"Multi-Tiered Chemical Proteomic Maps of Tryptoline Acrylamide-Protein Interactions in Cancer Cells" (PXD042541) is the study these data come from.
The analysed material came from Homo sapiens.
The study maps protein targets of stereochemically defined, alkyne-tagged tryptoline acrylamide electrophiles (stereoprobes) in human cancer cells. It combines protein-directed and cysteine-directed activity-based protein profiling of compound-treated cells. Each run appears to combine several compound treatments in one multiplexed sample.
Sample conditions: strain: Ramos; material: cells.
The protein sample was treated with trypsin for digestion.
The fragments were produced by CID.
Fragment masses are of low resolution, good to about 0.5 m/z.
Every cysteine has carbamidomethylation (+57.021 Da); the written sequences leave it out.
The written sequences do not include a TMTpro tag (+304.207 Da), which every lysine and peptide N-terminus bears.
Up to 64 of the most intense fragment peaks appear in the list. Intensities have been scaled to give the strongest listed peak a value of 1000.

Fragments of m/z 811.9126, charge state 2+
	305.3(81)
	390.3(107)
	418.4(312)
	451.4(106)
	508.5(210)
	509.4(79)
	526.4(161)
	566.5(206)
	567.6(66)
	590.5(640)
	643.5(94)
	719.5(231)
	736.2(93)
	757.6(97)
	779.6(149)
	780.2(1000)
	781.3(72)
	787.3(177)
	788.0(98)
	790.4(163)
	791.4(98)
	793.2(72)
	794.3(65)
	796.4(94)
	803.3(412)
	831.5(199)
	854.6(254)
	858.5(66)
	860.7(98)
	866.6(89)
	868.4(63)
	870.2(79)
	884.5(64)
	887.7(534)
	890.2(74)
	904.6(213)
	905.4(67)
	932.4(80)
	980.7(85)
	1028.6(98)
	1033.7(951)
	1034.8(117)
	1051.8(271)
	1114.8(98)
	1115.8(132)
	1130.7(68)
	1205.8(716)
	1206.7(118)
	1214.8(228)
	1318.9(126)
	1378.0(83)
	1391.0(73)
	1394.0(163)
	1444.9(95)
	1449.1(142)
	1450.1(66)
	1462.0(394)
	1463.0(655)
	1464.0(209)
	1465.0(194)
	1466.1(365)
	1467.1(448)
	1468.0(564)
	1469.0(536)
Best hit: IGDEFNAYYAR
Certainty: confident
Other candidates: n/a
Mods: only the fixed ones; Precursor mass error: +2.8 ppm; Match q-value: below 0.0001; Taxon: Homo sapiens; Measured neutral mass: 1621.811 Da; Order taken from the database: G2-D3
Peak labels: a1 = 390.3, b1 = 418.4, b3 = 590.5, y5 = 643.5, b4 = 719.5, y6 = 757.6, p-H2O++ = 803.3, b5 = 866.6, y7 = 904.6, y7 iso1 = 905.4, b6 = 980.7, y8 = 1033.7, y8 iso1 = 1034.8, b7 = 1051.8, y9-H2O = 1130.7, y10 = 1205.8, y10 iso1 = 1206.7, b8 = 1214.8, b9 = 1378.0, b10 = 1449.1, b10 iso1 = 1450.1